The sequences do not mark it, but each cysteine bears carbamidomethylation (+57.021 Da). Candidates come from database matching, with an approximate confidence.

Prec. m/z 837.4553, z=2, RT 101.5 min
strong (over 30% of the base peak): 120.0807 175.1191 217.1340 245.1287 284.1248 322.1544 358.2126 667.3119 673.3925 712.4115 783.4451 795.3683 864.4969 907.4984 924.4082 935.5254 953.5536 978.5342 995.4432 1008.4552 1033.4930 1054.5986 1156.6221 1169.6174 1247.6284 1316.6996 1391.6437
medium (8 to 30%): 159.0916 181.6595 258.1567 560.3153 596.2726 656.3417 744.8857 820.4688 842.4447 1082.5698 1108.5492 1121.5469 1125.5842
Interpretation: PFIFDTGLAPAAVGAAR
P(correct): 0.99
Molecular formula: C78H120N20O21
Monoisotopic mass: 1672.8937 Da
Error: +1.4 ppm
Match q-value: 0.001
Protein: 8-amino-7-oxononanoate synthase 1 (bioF1, P9WQ87)
Annotation: 712.4115 is y(8), 245.1287 is b(2), 1316.6996 is y(14), 120.0807 is Imm-F, 953.5536 is y(11), 783.4451 is y(9), 217.1340 is a(2), 1169.6174 is y(13), 1054.5986 is y(12), 358.2126 is b(3), 175.1191 is y(1)

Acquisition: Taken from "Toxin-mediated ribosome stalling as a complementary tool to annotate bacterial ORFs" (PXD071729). The sample was sourced from Mycobacterium tuberculosis H37Rv. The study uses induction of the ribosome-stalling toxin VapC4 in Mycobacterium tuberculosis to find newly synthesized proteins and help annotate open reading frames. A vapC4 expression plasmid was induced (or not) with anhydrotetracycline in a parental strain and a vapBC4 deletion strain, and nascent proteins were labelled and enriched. Digestion: trypsin. What were the spectra measured on? Orbitrap Eclipse.